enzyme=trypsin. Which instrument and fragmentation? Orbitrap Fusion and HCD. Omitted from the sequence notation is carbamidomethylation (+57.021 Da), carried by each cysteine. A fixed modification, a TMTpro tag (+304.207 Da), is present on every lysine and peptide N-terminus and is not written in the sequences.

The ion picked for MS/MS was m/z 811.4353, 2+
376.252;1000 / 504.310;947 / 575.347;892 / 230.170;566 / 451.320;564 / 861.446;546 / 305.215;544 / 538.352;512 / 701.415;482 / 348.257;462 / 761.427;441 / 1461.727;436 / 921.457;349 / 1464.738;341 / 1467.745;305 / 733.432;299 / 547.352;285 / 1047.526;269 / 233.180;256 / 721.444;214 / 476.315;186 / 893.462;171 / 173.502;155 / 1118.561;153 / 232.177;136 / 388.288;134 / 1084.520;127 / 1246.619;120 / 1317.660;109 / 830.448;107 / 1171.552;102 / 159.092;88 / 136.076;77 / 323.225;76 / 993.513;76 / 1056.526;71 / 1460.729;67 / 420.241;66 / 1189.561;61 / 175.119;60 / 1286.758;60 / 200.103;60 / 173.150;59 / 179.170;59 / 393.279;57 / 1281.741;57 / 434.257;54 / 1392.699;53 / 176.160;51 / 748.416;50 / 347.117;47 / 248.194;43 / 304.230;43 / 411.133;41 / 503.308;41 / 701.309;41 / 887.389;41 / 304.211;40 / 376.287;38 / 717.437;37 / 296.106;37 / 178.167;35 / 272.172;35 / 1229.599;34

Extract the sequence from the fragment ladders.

The precursor at m/z 811.4353 with charge 2+ has a neutral mass of 1620.856 Da.

y series read C-terminus first; origin at water plus a proton (19.018):
y1 451.320: +432.302 = K(+304.21)
y2 538.352: +87.032 = S
y3 701.415: +163.063 = Y
y4 861.446: +160.031 = C(+57.02)
y5 1047.526: +186.080 = W
y6 1118.561: +71.035 = A
y7 1246.619: +128.058 = Q
Gap from the last y ion to MH+: 375.24 = A with the terminal +304.21

Starting from a proton (1.007), the b series reads from the N-terminus:
b1 376.252: +375.245 = A with the terminal +304.21
b2 504.310: +128.058 = Q
b3 575.347: +71.037 = A
b4 761.427: +186.080 = W
b5 921.457: +160.030 = C(+57.02)
b6 1084.520: +163.063 = Y
b7 1171.552: +87.032 = S
MH+ - H2O - last b ion: 432.30 = K(+304.21)

Matched to AQAWCYSK, 1620.858 Da calc.

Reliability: 0.99
Explained peaks: 451.320 y1, 538.352 y2, 701.415 y3, 861.446 y4, 1047.526 y5, 1118.561 y6, 1246.619 y7, 376.252 b1, 504.310 b2, 575.347 b3, 761.427 b4, 921.457 b5, 1084.520 b6, 1171.552 b7, 1229.599 y7-NH3, 348.257 a1, 476.315 a2, 547.352 a3, 733.432 a4, 893.462 a5, 1056.526 a6, 200.103 int. QA, 347.117 int. WC, 411.133 int. CYS, 136.076 immonium Y, 159.092 immonium W, 305.215 tag ion